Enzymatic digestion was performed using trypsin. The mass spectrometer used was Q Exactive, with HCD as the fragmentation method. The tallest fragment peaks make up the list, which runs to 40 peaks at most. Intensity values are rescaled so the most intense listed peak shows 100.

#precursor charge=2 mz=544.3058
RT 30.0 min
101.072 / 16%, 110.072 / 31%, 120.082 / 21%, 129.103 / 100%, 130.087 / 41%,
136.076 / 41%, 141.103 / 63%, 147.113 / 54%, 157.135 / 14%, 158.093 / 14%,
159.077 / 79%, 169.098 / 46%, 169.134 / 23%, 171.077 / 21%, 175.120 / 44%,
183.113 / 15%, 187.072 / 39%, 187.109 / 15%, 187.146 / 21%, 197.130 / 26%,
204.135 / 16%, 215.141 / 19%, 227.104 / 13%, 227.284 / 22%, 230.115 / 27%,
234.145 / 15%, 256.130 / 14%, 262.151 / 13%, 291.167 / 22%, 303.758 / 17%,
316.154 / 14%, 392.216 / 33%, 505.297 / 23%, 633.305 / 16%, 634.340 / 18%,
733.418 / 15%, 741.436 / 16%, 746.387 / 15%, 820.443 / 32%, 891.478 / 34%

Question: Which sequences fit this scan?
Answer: VPASVEITGSK
Reliability: 0.99

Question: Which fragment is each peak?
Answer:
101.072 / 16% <n/a>, 110.072 / 31% <n/a>, 120.082 / 21% <n/a>, 129.103 / 100% <y(1)-H2O+>, 130.087 / 41% <y(1)-NH3+>,
136.076 / 41% <n/a>, 141.103 / 63% <n/a>, 147.113 / 54% <y(1)+>, 157.135 / 14% <n/a>, 158.093 / 14% <n/a>,
159.077 / 79% <n/a>, 169.098 / 46% <n/a>, 169.134 / 23% <a(2)+>, 171.077 / 21% <n/a>, 175.120 / 44% <n/a>,
183.113 / 15% <n/a>, 187.072 / 39% <n/a>, 187.109 / 15% <n/a>, 187.146 / 21% <n/a>, 197.130 / 26% <b(2)+>,
204.135 / 16% <n/a>, 215.141 / 19% <n/a>, 227.104 / 13% <n/a>, 227.284 / 22% <n/a>, 230.115 / 27% <n/a>,
234.145 / 15% <y(2)+>, 256.130 / 14% <internal-PAS>, 262.151 / 13% <n/a>, 291.167 / 22% <y(3)+>, 303.758 / 17% <n/a>,
316.154 / 14% <internal-SVE>, 392.216 / 33% <y(4)+>, 505.297 / 23% <y(5)+>, 633.305 / 16% <n/a>, 634.340 / 18% <y(6)+>,
733.418 / 15% <y(7)+>, 741.436 / 16% <n/a>, 746.387 / 15% <n/a>, 820.443 / 32% <y(8)+>, 891.478 / 34% <y(9)+>